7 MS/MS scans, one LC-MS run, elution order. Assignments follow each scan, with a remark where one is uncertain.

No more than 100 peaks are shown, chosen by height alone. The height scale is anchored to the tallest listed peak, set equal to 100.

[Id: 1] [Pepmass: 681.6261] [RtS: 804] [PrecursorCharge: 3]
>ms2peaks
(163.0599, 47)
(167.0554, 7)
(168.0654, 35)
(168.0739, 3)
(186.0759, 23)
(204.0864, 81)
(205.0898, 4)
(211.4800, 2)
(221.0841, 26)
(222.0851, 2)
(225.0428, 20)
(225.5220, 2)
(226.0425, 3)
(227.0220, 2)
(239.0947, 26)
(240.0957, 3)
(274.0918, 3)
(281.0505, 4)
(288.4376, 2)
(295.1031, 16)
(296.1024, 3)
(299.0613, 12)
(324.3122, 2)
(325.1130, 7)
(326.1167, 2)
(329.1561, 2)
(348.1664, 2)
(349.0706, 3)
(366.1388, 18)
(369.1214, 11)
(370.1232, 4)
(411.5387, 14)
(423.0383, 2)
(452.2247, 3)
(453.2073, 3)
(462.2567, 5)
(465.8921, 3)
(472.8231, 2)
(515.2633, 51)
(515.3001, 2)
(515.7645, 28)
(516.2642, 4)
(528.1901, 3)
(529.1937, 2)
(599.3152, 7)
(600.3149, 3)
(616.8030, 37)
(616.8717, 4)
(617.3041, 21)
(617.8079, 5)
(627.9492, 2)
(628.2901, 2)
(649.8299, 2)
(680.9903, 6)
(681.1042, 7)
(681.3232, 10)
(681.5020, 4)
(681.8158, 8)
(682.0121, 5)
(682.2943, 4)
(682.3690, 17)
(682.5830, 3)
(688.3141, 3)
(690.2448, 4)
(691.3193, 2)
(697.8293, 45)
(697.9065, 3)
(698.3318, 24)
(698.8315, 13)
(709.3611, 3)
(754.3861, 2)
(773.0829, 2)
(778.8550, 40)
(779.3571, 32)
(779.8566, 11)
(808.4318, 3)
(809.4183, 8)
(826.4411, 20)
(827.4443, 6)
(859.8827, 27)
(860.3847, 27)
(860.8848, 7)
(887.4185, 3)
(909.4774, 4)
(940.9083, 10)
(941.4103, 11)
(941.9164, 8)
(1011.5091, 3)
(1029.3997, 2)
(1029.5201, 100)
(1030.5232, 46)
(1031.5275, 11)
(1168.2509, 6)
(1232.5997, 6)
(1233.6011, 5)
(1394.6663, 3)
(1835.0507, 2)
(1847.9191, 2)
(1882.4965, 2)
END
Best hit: LN[Glycan:HexNAc2Hex5]HSLDK
Chance of being right: 0.90
Lower-ranked matches: none in contention
Elemental formula: C81H135N13O47
Theoretical neutral mass: 2041.8573 Da
Mass error: -0.4 ppm
Residues whose order the peaks leave open: L1-N2, L5-K7
Fragment matches:
y_4: 462.2567
y_5: 599.3152
b_4: 452.2247
b_3-NH3: 348.1664
HexNAc-2H2O: 168.0654
HexNAc-H2O: 186.0759
HexNAc: 204.0864
HexHexNAc: 366.1388
Y2+++: 411.5387
Y1++: 515.2633
Hex2HexNAc: 528.1901
Y2++: 616.8030
Y3++: 697.8293
Y4++: 778.8550
Y0: 826.4411
Y5++: 859.8827
Y1: 1029.5201
Y2: 1232.5997
Y3: 1394.6663
internal HSLD: 453.2073
HexNAc isotope: 205.0898
Y1++ isotope: 515.7645
Y1++ 2nd isotope: 516.2642
y_5 isotope: 600.3149
Y2++ isotope: 617.3041
Y2++ 2nd isotope: 617.8079
Y3++ isotope: 698.3318
Y3++ 2nd isotope: 698.8315
Y4++ isotope: 779.3571
Y4++ 2nd isotope: 779.8566
Y0 isotope: 827.4443
Y5++ isotope: 860.3847
Y5++ 2nd isotope: 860.8848
Y1 isotope: 1030.5232
Y1 2nd isotope: 1031.5275
Y2 isotope: 1233.6011

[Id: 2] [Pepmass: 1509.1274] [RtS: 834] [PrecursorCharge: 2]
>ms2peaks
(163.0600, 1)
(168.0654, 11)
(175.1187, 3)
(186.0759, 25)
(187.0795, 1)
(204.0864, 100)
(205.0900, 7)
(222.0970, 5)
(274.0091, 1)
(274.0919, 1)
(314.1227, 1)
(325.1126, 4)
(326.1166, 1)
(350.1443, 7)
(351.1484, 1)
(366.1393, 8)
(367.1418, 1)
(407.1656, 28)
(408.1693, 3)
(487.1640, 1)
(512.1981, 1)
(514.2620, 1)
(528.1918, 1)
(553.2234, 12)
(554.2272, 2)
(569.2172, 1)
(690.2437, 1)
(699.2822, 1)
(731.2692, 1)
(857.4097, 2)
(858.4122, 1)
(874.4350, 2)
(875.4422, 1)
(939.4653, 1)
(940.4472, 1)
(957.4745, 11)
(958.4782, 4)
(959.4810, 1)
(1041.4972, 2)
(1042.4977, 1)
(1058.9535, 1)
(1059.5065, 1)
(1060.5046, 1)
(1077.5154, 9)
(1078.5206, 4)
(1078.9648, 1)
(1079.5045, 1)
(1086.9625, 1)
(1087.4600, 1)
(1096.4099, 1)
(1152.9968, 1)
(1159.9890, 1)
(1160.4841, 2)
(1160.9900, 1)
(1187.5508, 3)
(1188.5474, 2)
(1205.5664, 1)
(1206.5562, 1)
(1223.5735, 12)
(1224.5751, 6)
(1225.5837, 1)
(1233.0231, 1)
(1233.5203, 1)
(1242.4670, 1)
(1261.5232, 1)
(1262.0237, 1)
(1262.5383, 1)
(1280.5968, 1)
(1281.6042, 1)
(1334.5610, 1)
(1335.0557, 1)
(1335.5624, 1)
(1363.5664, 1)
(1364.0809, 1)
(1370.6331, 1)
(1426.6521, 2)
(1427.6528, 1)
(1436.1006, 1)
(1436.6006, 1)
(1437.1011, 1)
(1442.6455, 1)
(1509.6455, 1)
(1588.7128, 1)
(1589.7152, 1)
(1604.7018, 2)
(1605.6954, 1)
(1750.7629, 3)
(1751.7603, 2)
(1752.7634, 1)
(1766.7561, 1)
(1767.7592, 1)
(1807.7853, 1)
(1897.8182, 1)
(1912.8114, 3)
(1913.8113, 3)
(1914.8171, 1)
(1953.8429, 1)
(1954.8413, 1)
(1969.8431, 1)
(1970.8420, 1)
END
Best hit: none found

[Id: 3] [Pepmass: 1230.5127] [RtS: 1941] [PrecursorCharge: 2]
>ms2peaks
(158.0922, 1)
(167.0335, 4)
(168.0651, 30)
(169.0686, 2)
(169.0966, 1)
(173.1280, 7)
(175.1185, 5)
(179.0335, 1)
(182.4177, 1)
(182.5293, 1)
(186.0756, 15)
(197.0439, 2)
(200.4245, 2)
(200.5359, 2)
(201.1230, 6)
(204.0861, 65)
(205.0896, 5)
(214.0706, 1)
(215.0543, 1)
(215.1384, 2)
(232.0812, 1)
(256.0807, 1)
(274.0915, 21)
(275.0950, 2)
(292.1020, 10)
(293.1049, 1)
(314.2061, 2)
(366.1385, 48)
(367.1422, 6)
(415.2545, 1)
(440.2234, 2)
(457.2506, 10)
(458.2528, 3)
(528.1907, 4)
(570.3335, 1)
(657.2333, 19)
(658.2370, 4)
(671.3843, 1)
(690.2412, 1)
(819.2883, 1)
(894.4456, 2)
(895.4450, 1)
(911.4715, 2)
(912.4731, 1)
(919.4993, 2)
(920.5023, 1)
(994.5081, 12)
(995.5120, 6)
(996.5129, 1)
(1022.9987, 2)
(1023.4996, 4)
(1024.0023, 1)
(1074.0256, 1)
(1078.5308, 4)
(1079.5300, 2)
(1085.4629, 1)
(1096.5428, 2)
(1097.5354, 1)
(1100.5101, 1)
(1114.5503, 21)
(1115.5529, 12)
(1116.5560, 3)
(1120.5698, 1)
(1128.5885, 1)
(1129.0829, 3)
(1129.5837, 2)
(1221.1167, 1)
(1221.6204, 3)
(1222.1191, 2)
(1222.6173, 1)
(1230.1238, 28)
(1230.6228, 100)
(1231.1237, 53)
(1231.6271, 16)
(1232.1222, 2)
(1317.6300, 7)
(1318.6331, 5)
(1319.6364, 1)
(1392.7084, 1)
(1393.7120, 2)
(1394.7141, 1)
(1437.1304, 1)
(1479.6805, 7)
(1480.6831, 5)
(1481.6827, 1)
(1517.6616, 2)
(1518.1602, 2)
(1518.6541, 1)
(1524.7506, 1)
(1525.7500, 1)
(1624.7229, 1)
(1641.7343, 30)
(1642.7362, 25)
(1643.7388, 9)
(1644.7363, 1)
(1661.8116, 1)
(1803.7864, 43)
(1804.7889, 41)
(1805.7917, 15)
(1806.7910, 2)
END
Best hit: N[Glycan:HexNAc3Hex4NeuAc1]GSLFAFR
Chance of being right: 0.90
Lower-ranked matches: none in contention
Elemental formula: C101H158N16O54
Theoretical neutral mass: 2459.0109 Da
Mass error: -0.0 ppm
Residues whose order the peaks leave open: N1-F7
Fragment matches:
y_1: 175.1185
y_1-NH3: 158.0922
HexNAc-2H2O: 168.0651
HexNAc-H2O: 186.0756
HexNAc: 204.0861
NeuAc-H2O: 274.0915
NeuAc: 292.1020
HexHexNAc: 366.1385
Hex2HexNAc: 528.1907
HexHexNAcNeuAc: 657.2333
Y0: 911.4715
Y1: 1114.5503
Y2: 1317.6300
Y3: 1479.6805
Y4: 1641.7343
Y5: 1803.7864
internal SL-CO: 173.1280
internal SL: 201.1230
HexNAc-2H2O isotope: 169.0686
HexNAc isotope: 205.0896
NeuAc-H2O isotope: 275.0950
NeuAc isotope: 293.1049
HexHexNAc isotope: 367.1422
HexHexNAcNeuAc isotope: 658.2370
Y0 isotope: 912.4731
Y1 isotope: 1115.5529
Y1 2nd isotope: 1116.5560
Y2 isotope: 1318.6331
Y2 2nd isotope: 1319.6364
Y3 isotope: 1480.6831
Y3 2nd isotope: 1481.6827
Y4 isotope: 1642.7362
Y4 2nd isotope: 1643.7388
Y4 3rd isotope: 1644.7363
Y5 isotope: 1804.7889
Y5 2nd isotope: 1805.7917
Y5 3rd isotope: 1806.7910

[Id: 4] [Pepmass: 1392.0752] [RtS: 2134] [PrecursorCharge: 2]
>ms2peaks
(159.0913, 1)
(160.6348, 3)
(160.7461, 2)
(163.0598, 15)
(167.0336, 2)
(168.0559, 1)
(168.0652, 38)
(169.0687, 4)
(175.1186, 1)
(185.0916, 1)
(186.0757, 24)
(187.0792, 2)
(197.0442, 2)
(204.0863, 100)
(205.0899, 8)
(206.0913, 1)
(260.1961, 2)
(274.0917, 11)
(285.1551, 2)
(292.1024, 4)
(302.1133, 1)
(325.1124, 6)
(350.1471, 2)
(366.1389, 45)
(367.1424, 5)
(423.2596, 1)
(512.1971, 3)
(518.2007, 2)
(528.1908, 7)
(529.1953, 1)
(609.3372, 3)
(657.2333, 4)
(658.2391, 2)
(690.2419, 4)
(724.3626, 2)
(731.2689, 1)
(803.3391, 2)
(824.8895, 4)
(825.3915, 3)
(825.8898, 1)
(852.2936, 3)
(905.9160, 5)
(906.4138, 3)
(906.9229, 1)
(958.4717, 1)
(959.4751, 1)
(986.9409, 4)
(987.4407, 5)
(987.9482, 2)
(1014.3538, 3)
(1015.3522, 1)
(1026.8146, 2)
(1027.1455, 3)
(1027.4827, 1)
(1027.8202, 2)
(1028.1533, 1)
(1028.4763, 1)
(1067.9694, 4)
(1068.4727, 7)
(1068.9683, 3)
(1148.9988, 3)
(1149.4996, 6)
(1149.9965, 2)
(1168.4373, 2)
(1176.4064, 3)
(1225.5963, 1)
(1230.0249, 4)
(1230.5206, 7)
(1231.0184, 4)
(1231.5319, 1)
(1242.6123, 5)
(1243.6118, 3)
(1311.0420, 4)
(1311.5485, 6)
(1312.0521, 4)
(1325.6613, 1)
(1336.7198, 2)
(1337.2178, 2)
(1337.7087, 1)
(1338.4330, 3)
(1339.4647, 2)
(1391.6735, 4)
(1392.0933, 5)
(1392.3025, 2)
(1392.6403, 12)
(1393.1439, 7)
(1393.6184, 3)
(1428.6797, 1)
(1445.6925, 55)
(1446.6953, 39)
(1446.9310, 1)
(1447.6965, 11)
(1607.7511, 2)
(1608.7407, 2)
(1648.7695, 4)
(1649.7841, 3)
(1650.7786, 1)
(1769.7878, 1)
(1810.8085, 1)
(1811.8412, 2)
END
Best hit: GNLSFDWYIK carrying about 1541 Da of N-glycan of unsettled composition
Chance of being right: 0.90
Lower-ranked matches: none in contention
Fragment matches:
y_2: 260.1961
y_3: 423.2596
y_4: 609.3372
y_5: 724.3626
y_7: 958.4717
b_3: 285.1551
b_7-NH3: 803.3391
HexNAc-2H2O: 168.0652
HexNAc-H2O: 186.0757
HexNAc: 204.0863
HexHexNAc: 366.1389
Hex2HexNAc: 528.1908
Y2++: 824.8895
Y3++: 905.9160
Y4++: 986.9409
Y5++: 1067.9694
Y0: 1242.6123
Y1: 1445.6925
Y2: 1648.7695
Y3: 1810.8085
internal DW: 302.1133
internal WY: 350.1471
imm. W: 159.0913
HexNAc-2H2O isotope: 169.0687
HexNAc-H2O isotope: 187.0792
HexNAc isotope: 205.0899
HexNAc 2nd isotope: 206.0913
HexHexNAc isotope: 367.1424
Hex2HexNAc isotope: 529.1953
Y2++ isotope: 825.3915
Y2++ 2nd isotope: 825.8898
Y3++ isotope: 906.4138
Y3++ 2nd isotope: 906.9229
y_7 isotope: 959.4751
Y4++ isotope: 987.4407
Y4++ 2nd isotope: 987.9482
Y5++ isotope: 1068.4727
Y5++ 2nd isotope: 1068.9683
Y0 isotope: 1243.6118
Y1 isotope: 1446.6953
Y1 2nd isotope: 1447.6965
Y2 isotope: 1649.7841
Y2 2nd isotope: 1650.7786

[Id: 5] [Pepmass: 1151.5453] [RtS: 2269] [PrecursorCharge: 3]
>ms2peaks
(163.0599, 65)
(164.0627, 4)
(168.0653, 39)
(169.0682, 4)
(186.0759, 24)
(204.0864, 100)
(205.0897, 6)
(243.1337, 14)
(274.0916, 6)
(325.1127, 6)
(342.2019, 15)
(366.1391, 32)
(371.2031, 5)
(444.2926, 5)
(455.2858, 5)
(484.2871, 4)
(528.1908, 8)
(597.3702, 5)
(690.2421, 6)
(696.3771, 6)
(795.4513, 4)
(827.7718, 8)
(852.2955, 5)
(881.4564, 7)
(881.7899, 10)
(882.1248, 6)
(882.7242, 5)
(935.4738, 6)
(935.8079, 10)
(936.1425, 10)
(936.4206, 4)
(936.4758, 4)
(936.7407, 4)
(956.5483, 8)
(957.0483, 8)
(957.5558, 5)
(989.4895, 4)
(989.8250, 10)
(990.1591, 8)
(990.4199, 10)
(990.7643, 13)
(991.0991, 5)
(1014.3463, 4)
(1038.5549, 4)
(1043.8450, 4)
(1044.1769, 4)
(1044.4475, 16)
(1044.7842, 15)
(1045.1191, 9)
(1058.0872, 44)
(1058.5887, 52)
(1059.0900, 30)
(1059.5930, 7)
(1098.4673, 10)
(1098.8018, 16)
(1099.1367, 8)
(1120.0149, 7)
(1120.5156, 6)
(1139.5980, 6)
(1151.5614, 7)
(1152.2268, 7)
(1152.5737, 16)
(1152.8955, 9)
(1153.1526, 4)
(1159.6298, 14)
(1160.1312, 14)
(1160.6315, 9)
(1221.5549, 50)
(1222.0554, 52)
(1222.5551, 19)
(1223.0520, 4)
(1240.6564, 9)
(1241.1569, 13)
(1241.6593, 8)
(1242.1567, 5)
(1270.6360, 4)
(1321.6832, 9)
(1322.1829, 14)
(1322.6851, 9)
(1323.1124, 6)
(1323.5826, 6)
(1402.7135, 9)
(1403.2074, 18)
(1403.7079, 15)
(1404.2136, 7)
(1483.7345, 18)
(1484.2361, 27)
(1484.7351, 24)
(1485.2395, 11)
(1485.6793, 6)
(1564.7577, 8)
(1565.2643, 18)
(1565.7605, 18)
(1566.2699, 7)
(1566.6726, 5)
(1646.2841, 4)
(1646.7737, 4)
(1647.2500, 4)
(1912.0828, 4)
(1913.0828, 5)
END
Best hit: IEVLVSNATQFIILHSK carrying about 1541 Da of N-glycan of unsettled composition
Chance of being right: 0.90
Lower-ranked matches: none in contention
Fragment matches:
y_3: 371.2031
y_4: 484.2871
y_5: 597.3702
b_2: 243.1337
b_3: 342.2019
b_4: 455.2858
HexNAc-2H2O: 168.0653
HexNAc-H2O: 186.0759
HexNAc: 204.0864
HexHexNAc: 366.1391
Hex2HexNAc: 528.1908
Y4+++: 881.4564
Y5+++: 935.4738
Y0++: 956.5483
Y1++: 1058.0872
Y2++: 1159.6298
Y3++: 1240.6564
Y4++: 1321.6832
Y5++: 1402.7135
Y0: 1912.0828
HexNAc-2H2O isotope: 169.0682
HexNAc isotope: 205.0897
Y4+++ isotope: 881.7899
Y4+++ 2nd isotope: 882.1248
Y5+++ isotope: 935.8079
Y5+++ 2nd isotope: 936.1425
Y5+++ 3rd isotope: 936.4758
Y0++ isotope: 957.0483
Y0++ 2nd isotope: 957.5558
Y1++ isotope: 1058.5887
Y1++ 2nd isotope: 1059.0900
Y1++ 3rd isotope: 1059.5930
Y2++ isotope: 1160.1312
Y2++ 2nd isotope: 1160.6315
Y3++ isotope: 1241.1569
Y3++ 2nd isotope: 1241.6593
Y3++ 3rd isotope: 1242.1567
Y4++ isotope: 1322.1829
Y4++ 2nd isotope: 1322.6851
Y5++ isotope: 1403.2074
Y5++ 2nd isotope: 1403.7079
Y5++ 3rd isotope: 1404.2136
Y0 isotope: 1913.0828

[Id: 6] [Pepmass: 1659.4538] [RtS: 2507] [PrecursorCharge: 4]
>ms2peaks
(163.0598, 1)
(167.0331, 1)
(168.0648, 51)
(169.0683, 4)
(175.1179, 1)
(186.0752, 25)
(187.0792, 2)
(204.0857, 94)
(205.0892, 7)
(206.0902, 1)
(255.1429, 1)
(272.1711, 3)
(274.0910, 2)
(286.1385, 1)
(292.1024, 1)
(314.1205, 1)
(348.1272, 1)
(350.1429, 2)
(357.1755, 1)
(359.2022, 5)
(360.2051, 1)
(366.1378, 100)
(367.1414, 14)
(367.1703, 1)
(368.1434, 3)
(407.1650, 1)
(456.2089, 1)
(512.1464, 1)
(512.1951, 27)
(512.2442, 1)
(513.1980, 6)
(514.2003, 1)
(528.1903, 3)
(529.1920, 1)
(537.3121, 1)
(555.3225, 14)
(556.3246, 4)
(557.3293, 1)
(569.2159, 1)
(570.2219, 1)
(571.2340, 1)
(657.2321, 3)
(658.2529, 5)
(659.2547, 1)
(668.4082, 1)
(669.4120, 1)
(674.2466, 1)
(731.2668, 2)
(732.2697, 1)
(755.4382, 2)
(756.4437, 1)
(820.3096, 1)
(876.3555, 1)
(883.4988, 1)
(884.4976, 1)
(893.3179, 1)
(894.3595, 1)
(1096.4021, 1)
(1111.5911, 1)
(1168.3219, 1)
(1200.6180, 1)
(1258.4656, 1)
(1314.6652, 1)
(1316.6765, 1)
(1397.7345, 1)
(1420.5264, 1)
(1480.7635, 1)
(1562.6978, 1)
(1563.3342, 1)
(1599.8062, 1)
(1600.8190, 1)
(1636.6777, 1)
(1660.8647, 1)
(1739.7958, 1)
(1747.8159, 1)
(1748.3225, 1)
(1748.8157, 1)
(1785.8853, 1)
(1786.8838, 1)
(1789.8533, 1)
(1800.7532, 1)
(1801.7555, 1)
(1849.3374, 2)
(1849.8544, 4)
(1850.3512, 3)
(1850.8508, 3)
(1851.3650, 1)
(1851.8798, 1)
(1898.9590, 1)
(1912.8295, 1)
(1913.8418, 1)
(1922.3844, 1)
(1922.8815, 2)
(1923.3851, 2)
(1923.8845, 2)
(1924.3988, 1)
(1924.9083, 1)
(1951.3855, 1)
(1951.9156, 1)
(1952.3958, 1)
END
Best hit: unknown

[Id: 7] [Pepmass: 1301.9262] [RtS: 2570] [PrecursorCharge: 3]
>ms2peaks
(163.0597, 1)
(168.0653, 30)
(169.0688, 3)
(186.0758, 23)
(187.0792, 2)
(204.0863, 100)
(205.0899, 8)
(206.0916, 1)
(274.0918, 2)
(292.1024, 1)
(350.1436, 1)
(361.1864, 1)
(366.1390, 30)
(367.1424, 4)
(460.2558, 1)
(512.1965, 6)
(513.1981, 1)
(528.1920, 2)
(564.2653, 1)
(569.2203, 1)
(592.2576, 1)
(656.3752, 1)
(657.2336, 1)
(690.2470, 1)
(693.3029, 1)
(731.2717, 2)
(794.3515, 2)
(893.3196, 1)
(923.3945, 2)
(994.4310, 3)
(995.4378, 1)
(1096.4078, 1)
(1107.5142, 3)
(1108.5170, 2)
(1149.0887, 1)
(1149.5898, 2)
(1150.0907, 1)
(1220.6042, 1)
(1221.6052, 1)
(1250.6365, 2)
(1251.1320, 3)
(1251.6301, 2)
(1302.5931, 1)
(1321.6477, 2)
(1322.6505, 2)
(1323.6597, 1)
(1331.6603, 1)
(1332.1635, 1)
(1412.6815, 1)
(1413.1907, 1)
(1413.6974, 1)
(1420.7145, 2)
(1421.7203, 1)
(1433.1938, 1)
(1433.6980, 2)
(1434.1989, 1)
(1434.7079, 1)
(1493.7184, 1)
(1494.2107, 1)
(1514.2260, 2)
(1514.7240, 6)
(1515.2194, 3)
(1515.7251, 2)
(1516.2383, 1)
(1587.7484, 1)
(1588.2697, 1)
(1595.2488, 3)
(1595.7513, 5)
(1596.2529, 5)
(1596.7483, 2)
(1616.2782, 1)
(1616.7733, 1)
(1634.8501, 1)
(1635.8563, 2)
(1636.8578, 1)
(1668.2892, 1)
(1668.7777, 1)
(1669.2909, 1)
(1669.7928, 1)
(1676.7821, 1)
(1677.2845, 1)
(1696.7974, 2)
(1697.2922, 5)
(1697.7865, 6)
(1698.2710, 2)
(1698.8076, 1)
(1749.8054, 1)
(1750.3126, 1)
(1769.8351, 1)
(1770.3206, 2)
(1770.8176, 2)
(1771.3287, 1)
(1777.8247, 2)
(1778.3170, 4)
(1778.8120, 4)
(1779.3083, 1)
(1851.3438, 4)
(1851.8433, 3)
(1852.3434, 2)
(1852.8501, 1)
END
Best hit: FVN[Glycan:HexNAc5Hex4Fuc1]VTIVTILAETTSDNEK
Chance of being right: 0.90
Lower-ranked matches: none in contention
Elemental formula: C162H267N27O82
Theoretical neutral mass: 3902.7553 Da
Mass error: +0.4 ppm
Residues whose order the peaks leave open: F1-N3, T5-I6, S15-K19
Fragment matches:
y_5: 592.2576
y_6: 693.3029
y_7: 794.3515
y_8: 923.3945
y_9: 994.4310
y_10: 1107.5142
y_11: 1220.6042
y_12: 1321.6477
y_13: 1420.7145
y_15: 1634.8501
b_3: 361.1864
HexNAc-2H2O: 168.0653
HexNAc-H2O: 186.0758
HexNAc: 204.0863
HexHexNAc: 366.1390
HexHexNAcFuc: 512.1965
Hex2HexNAc: 528.1920
Y1++: 1149.0887
Y2++: 1250.6365
HexNAc-2H2O isotope: 169.0688
HexNAc-H2O isotope: 187.0792
HexNAc isotope: 205.0899
HexNAc 2nd isotope: 206.0916
HexHexNAc isotope: 367.1424
HexHexNAcFuc isotope: 513.1981
y_9 isotope: 995.4378
y_10 isotope: 1108.5170
Y1++ isotope: 1149.5898
Y1++ 2nd isotope: 1150.0907
y_11 isotope: 1221.6052
Y2++ isotope: 1251.1320
Y2++ 2nd isotope: 1251.6301
y_12 isotope: 1322.6505
y_12 2nd isotope: 1323.6597
y_13 isotope: 1421.7203
y_15 isotope: 1635.8563
y_15 2nd isotope: 1636.8578

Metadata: Peptides were generated by digestion with trypsin. Precursor fragmentation: HCD.